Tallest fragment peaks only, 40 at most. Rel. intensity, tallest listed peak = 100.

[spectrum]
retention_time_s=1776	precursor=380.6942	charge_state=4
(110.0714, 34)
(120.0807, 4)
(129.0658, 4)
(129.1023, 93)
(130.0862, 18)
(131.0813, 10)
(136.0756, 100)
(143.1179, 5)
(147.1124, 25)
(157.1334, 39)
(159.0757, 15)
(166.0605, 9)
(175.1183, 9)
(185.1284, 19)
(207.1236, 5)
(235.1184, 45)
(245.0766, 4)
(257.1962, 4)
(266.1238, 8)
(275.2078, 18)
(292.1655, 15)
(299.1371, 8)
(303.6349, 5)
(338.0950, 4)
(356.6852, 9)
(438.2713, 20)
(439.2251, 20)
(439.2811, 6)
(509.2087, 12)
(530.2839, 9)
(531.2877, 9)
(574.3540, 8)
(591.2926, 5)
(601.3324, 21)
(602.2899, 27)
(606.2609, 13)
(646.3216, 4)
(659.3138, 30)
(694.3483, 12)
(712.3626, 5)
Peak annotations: 110.0714 (imm H), 129.1023 (y(1)-H2O), 130.0862 (y(1)-NH3), 136.0756 (imm Y), 147.1124 (y(1)), 157.1334 (a(2)), 185.1284 (b(2)), 207.1236 (internal PH-CO), 235.1184 (internal PH), 245.0766 (internal DE), 257.1962 (y(2)-H2O), 266.1238 (internal HQ), 275.2078 (y(2)), 292.1655 (internal YK), 356.6852 (y(5)-H2O++), 438.2713 (y(3)), 509.2087 (internal HQQD), 601.3324 (y(4)), 606.2609 (internal PHQQD), 659.3138 (y(10)-H2O++), 712.3626 (y(5)-H2O)
Best candidate: LAPHQQDEYYKK - 0.90
Calculated mass: 1518.7467 Da
Backbone bonds with an ion: 5 of 11
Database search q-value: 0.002

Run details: Digestion of the proteins employed trypsin. Data acquired on Q Exactive Plus.